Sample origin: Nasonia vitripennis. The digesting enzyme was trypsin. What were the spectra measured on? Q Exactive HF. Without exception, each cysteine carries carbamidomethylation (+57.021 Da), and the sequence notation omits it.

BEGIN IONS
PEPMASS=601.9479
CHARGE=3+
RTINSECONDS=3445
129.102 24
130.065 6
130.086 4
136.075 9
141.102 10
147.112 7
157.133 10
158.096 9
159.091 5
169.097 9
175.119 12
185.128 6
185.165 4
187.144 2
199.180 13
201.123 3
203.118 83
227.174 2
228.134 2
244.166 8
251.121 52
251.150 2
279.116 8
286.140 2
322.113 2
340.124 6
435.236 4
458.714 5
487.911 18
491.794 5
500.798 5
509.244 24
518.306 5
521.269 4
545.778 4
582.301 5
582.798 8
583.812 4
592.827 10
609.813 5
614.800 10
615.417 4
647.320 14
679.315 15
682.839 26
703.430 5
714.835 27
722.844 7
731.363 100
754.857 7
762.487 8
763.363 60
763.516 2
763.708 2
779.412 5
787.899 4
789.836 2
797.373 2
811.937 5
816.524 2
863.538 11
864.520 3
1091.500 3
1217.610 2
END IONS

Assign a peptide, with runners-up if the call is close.
FMPAENRDNFFIM(ox)R (prob. 99%)

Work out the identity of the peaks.
175.119	y(1)
435.236	y(3)
582.301	y(4)
614.800	y(9)++
679.315	y(10)++
714.835	y(11)++
763.363	y(12)++
509.244	y(12)+++
279.116	b(2)
518.306	y(4)-CH4SO
779.412	y(6)-CH4SO
582.798	y(9)-CH4SO++
647.320	y(10)-CH4SO++
682.839	y(11)-CH4SO++
731.363	y(12)-CH4SO++
754.857	y(12)-NH3++
251.121	a(2)